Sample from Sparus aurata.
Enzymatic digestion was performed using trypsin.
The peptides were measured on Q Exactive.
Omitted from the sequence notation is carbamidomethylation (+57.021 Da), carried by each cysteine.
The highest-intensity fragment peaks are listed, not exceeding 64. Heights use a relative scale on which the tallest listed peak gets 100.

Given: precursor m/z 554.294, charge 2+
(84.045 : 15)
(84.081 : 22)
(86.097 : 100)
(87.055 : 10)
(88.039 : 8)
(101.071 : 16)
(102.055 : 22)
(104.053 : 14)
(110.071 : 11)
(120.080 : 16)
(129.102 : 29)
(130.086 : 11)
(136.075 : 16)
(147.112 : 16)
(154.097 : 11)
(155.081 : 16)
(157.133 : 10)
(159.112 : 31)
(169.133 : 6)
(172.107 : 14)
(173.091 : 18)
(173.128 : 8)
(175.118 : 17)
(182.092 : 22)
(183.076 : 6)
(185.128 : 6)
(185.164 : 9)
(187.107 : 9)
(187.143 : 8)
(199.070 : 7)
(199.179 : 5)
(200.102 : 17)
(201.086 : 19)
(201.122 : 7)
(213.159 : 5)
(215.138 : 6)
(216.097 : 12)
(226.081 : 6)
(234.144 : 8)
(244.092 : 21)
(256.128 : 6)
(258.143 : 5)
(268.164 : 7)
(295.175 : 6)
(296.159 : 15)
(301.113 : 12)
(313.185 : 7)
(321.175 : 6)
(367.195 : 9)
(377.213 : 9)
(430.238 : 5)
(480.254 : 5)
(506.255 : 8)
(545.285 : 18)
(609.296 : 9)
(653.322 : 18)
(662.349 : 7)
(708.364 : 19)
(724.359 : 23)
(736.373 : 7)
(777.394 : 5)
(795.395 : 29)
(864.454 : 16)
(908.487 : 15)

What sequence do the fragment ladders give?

Precursor m/z 554.294, charge 2+, neutral mass 1106.573 Da.

Reading the y ions from the C-terminus, with water plus a proton (19.018) as the start:
y1 175.118: +156.100 = R
y3 377.213: +202.095 = perhaps A + M, or T + T (order unknown)
y4 506.255: +129.042 = E
y5 653.322: +147.067 = F
y6 724.359: +71.037 = A
y7 795.395: +71.036 = A
y8 908.487: +113.092 = L/I
The last y ion falls 199.09 short of MH+, which corresponds to perhaps A + Q (order unknown)

b ladder, starting at 1.007 for a proton, read from the N-terminus:
b2 200.102: +199.095 = perhaps A + Q (order unknown)
b3 313.185: +113.083 = L/I

Reading, N- to C-terminus: <199.095>LAAFE<202.095>R (unresolved stretches are given as masses). I and L are not distinguished.

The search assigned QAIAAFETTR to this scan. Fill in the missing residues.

QA weighs 199.096, for the gap of 199.095.
TT weighs 202.095, for the gap of 202.095.
Total: 1106.572 Da calculated, 1106.573 Da from the precursor.

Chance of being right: 0.99
Fragment assignments: 84.045 imm(E-H2O), 86.097 imm(L/I), 101.071 a1, 102.055 imm(E), 120.080 imm(F), 157.133 internal-AI-CO, 172.107 a2, 175.118 y1, 182.092 b2-H2O, 183.076 b2-NH3, 185.128 internal-AI, 200.102 b2, 295.175 b3-H2O, 296.159 b3-NH3, 313.185 b3, 367.195 b4-NH3, 377.213 y3, 506.255 y4, 545.285 parent-H2O++, 653.322 y5, 724.359 y6, 795.395 y7, 908.487 y8